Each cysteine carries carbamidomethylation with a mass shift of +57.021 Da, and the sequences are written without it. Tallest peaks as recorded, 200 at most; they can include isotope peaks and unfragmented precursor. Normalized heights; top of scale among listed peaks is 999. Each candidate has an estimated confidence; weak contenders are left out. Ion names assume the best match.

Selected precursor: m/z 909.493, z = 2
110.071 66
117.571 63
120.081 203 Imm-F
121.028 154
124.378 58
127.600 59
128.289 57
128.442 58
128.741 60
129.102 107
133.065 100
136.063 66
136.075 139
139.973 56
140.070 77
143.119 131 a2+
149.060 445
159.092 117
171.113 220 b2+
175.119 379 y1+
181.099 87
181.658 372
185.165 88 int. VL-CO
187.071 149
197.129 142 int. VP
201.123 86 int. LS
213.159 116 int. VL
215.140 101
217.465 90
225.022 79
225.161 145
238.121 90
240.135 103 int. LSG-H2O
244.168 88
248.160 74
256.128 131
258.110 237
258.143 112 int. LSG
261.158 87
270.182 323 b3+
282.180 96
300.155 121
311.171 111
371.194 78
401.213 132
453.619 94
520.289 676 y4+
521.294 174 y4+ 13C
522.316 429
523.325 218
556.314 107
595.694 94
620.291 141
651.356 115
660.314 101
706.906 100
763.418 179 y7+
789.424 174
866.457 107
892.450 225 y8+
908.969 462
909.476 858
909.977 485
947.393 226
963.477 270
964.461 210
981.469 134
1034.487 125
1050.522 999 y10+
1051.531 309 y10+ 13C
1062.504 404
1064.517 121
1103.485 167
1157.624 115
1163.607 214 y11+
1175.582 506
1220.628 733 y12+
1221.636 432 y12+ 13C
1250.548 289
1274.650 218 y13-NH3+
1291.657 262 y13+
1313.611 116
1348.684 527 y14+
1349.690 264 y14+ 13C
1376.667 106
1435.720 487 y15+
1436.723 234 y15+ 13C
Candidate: VAVLSGAGISAESGVPTFR
Probability: 99%
Modifications: none | Theoretical neutral mass: 1816.9683 Da | Intensity explained: 43% | Bonds covered: 12 of 18 | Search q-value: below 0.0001 | Protein match: NAD-dependent protein deacylase (cobB, P9WGG3) | Taxon: Mycobacterium tuberculosis

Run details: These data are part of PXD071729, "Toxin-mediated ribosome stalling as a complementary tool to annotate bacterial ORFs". Organism of origin: Mycobacterium tuberculosis H37Rv. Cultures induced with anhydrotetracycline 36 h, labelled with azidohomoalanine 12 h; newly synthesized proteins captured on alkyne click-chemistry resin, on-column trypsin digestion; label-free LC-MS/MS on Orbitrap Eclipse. The enzyme used for digestion was trypsin. Data were collected on Orbitrap Eclipse.